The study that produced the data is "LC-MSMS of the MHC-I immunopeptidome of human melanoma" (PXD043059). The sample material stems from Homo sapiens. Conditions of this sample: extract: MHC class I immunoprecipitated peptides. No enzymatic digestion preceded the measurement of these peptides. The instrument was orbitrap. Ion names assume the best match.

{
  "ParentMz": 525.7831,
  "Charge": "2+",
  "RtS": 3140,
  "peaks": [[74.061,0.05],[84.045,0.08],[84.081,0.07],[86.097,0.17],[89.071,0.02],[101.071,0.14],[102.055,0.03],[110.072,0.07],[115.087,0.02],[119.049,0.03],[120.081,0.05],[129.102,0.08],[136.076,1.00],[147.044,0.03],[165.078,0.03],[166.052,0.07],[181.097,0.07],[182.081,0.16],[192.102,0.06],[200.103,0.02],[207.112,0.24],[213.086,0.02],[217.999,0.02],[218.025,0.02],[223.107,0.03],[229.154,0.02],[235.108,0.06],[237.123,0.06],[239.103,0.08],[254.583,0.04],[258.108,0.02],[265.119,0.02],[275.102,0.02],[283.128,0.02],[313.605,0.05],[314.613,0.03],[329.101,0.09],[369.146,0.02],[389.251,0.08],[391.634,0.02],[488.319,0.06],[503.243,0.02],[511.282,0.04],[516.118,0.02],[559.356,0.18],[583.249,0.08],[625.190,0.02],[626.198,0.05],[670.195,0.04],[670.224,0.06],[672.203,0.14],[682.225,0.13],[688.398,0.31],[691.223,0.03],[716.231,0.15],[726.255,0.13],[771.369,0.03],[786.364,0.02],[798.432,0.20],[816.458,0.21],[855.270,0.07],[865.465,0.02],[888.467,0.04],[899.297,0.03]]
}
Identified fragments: 389.251 (y3 +RTL) | 488.319 (y4 +V) | 559.356 (y5 +A) | 688.398 (y6 +E) | 816.458 (y7 +Q) | 235.108 (b2 +AY) | 207.112 (a2) | 258.108 (int QE) | 74.061 (immonium T) | 84.045 (immonium E-H2O) | 86.097 (immonium L/I) | 101.071 (immonium Q) | 102.055 (immonium E) | 136.076 (immonium Y)
Call: AYQEAVRTL
How sure: very strong
Other contenders: none
Modifications: none
Formula: C46H75N13O15
Error: +1.0 ppm
Intensity explained: 50%
From protein: TIR domain-containing adapter molecule 1 (TICAM1, Q8IUC6)
Measured neutral mass: 1049.552 Da
Stretches of unproven order: A1-Y2, R7-L9